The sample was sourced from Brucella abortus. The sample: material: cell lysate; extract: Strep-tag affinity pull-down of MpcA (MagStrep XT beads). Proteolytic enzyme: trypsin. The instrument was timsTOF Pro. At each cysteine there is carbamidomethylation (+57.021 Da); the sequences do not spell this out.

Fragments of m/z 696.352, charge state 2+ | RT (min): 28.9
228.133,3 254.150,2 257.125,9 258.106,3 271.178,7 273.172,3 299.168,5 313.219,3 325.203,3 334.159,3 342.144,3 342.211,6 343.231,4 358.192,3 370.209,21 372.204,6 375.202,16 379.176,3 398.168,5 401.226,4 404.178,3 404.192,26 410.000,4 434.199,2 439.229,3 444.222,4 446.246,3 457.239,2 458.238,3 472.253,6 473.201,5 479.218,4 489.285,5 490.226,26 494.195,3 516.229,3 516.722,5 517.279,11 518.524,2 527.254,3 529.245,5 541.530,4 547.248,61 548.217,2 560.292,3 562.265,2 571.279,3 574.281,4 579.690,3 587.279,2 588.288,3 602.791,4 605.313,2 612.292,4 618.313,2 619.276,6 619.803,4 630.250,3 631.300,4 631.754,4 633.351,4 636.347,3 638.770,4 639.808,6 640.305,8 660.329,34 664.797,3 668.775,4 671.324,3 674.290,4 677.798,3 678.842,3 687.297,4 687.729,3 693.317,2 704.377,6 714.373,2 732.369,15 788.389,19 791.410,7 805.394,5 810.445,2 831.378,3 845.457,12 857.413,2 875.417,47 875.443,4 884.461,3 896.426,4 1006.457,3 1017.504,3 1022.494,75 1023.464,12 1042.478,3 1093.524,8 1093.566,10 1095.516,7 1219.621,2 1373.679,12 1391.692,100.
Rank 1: IGGAAFSQIGN[Deamidated]AER
How sure: very strong
Chemical formula: C59H94N18O21
Explained intensity: 64%
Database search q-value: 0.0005
Taxon: Brucella abortus
Order taken from the database: A12-R14
Marked peaks: y3+ 375.20, y4+ 490.23, y5+ 547.25, y6+ 660.33, y7+ 788.39, y8+ 875.42, y9+ 1022.49, y10+ 1093.52, y13++ 639.81, b3+ 228.13, b4+ 299.17, b5+ 370.21, b6+ 517.28, b8+ 732.37, b9+ 845.46, b11+ 1017.50, y4-NH3+ 473.20, y5-H2O+ 529.25, y8-H2O+ 857.41, y11-NH3++ 574.28, y12-NH3++ 602.79, y13-NH3++ 631.30, b10-H2O+ 884.46, a4+ 271.18, a5+ 342.21, a6+ 489.29, a8+ 704.38, precursor+ 1391.69, int. GGAA 257.13, y13++ M+1 640.31